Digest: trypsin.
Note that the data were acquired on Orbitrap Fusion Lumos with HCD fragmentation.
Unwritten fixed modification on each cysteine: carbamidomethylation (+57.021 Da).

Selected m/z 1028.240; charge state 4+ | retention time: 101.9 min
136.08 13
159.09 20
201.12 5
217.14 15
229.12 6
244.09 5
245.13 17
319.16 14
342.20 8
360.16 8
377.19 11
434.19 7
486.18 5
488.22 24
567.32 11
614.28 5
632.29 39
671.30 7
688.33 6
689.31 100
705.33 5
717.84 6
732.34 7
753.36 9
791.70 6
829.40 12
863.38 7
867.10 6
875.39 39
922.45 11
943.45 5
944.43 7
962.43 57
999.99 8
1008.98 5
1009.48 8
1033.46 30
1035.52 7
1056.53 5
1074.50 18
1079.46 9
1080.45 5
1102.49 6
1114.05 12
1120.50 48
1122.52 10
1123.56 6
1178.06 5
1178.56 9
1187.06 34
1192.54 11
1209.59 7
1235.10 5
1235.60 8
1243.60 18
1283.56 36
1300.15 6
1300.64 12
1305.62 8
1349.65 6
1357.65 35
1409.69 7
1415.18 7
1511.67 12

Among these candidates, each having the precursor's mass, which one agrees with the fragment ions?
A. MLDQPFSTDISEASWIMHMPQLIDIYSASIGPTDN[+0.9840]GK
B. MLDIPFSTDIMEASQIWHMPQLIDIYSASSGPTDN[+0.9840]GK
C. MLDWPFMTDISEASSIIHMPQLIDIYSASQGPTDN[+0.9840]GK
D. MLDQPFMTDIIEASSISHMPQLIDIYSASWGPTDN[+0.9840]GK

D

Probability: 95%
What each peak is: Imm-Y 136.08; Imm-W 159.09; internal SI 201.12; a2 217.14; internal LD 229.12; internal DQ 244.09; b2 245.13; y3 319.16; internal DII 342.20; b3 360.16; y4 434.19; internal PTDN[+0.9840]G 486.18; b4 488.22; internal PQLID 567.32; y6-H2O 614.28; y6 632.29; y7-H2O 671.30; y7 689.31; internal PFMTDI 705.33; b6 732.34; b7 863.38; y8 875.39; y9 962.43; b18++ 1008.98; b18++ M+1 1009.48; y10 1033.46; b19++ 1074.50; b9 1079.46; y11-H2O 1102.49; y11 1120.50; b21-H2O++ 1178.06; b21-H2O++ M+1 1178.56; b21++ 1187.06; b10 1192.54; b22++ 1243.60; y12 1283.56; b23++ 1300.15; b23++ M+1 1300.64; b11 1305.62; b24++ 1357.65; y14 1511.67